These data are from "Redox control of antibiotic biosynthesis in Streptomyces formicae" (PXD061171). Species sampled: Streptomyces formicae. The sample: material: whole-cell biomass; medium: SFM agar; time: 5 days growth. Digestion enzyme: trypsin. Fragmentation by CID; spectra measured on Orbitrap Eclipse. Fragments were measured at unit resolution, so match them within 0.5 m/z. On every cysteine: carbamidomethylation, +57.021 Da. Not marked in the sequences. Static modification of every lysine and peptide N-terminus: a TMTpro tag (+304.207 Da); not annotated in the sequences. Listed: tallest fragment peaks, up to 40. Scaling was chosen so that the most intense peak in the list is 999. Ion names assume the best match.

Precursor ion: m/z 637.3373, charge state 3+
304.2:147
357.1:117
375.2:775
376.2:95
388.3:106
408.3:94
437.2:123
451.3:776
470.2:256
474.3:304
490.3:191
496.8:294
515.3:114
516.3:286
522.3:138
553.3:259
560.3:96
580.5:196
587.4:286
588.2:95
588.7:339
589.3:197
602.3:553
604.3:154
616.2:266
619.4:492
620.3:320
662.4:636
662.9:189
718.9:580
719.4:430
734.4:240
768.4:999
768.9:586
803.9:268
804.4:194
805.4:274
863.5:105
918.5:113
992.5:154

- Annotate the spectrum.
  304.2 y2, 375.2 y3, 474.3 y4, 587.4 y5, 734.4 y6, 805.4 y7, 918.5 y8, 863.5 b5, 992.5 b6, 553.3 b7²⁺, 588.7 b8²⁺, 662.4 b9²⁺, 718.9 b10²⁺, 768.4 b11²⁺, 803.9 b12²⁺, 515.3 y9-H2O²⁺, 376.2 y3 iso1

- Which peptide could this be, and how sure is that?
  STSPWEIAM(+15.99)LVAER (prob. 0.99)

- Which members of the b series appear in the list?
  b5, b6, b7, b8, b9, b10, b11 and b12.

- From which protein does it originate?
  Monooxygenase (KY5_6676, A0A291QJQ1), residues 274 to 287.

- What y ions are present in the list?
  y2, y3, y4, y5, y6, y7 and y8.

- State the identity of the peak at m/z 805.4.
  The ion at m/z 805.4 is y7, corresponding to the last 7 residues (AMLVAER), charge 1+.